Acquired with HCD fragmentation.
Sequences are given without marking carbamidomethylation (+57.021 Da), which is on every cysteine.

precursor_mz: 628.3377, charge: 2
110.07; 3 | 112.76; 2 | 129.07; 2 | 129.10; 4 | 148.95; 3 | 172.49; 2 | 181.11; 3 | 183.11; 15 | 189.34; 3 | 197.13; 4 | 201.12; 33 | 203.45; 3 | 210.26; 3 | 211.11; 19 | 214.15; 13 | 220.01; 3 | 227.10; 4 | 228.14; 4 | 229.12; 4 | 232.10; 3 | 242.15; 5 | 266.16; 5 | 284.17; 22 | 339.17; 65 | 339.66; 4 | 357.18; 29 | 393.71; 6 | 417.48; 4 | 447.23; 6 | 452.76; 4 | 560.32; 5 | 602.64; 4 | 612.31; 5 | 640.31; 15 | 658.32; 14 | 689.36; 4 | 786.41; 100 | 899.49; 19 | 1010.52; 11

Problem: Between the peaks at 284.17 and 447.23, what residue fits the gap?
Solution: The gap amounts to 163.06; the matching residue is tyrosine (Y) at residue mass 163.06.

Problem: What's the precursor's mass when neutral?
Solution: 1254.661 Da, found by subtracting 1.00728 from the m/z and multiplying the difference by 2.

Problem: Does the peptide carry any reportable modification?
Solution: No modification to report.

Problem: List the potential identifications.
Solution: EVQLPELYHK 99%

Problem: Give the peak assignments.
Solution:
immonium H 110.07
y1-H2O 129.10
a2 201.12
b2-H2O 211.11
internal QL-CO 214.15
internal PE 227.10
internal VQ 228.14
b2 229.12
internal QL 242.15
y2-H2O 266.16
y2 284.17
b3-H2O 339.17
b3 357.18
y6^2+ 393.71
y3 447.23
y4 560.32
internal PELYH 640.31
y5 689.36
y6 786.41
y7 899.49

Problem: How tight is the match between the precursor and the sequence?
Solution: The mass error is 0.0 ppm, as the calculated m/z is 628.3377.

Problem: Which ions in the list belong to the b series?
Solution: b2 and b3.

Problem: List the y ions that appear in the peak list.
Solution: y2, y3, y4, y5, y6 and y7.

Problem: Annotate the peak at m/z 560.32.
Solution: The peak at m/z 560.32 is assigned to y4, which represents the last 4 residues (LYHK), charge 1+.